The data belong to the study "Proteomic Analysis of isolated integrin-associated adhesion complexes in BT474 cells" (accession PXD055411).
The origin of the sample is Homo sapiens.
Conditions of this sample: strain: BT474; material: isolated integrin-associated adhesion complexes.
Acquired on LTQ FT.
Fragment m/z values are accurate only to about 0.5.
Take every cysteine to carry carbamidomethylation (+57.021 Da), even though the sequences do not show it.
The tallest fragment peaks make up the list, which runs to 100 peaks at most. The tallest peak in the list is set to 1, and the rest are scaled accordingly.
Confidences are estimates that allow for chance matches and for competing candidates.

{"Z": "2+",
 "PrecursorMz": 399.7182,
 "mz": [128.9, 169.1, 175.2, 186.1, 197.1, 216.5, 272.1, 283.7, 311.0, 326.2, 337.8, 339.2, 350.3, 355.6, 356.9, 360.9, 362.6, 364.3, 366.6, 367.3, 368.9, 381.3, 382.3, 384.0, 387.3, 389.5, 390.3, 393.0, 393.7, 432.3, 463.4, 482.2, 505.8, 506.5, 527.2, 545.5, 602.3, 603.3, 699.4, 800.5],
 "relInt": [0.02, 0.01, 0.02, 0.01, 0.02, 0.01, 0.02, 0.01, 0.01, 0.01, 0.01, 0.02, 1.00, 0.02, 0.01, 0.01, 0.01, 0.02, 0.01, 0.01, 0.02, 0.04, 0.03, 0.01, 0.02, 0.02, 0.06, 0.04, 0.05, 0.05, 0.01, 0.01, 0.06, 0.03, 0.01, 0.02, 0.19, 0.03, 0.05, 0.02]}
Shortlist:
1) VPAVCPR | 55%
2) VAPVCPR | 20%
The peaks leave doubt about the order of one residue pair.
Observed mass: 797.422 Da
Peak identities, taking the likeliest candidate: 350.3 -> y(6)++; 602.3 -> y(5)+; 699.4 -> y(6)+; 432.3 -> y(3)+; 603.3 -> y(5)+ M+1; 175.2 -> y(1)+; 197.1 -> b(2)+; 272.1 -> y(2)+; 339.2 -> a(4)+